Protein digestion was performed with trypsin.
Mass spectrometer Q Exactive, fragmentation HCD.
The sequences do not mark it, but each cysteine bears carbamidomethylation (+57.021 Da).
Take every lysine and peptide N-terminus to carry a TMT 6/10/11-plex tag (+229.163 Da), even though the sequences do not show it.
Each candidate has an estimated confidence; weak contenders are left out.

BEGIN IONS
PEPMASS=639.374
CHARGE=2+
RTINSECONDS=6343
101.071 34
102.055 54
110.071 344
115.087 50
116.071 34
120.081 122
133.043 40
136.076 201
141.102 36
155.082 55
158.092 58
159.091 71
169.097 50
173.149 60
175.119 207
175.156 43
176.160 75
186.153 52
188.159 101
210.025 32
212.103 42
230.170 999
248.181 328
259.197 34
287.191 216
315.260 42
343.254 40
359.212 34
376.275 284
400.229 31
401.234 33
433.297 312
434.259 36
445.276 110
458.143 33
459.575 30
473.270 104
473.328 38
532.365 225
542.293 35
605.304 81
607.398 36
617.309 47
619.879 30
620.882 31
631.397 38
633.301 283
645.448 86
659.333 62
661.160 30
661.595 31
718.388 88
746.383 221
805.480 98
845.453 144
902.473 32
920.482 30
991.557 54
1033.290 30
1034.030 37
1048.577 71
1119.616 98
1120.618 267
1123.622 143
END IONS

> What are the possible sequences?
1) GWCIVGK 0.99

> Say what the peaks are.
y1 376.28
y2 433.30
y3 532.37
y4 645.45
y5 805.48
y6 991.56
b1 287.19
b2 473.27
b3 633.30
b4 746.38
b5 845.45
b6 902.47
a1 259.20
a2 445.28
a3 605.30
a4 718.39
imm(C(cam)) 133.04
imm(W) 159.09
cleaved tag 230.17

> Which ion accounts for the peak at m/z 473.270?
mz=473.270; ion=b2; description=the first 2 residues (GW), charge 1+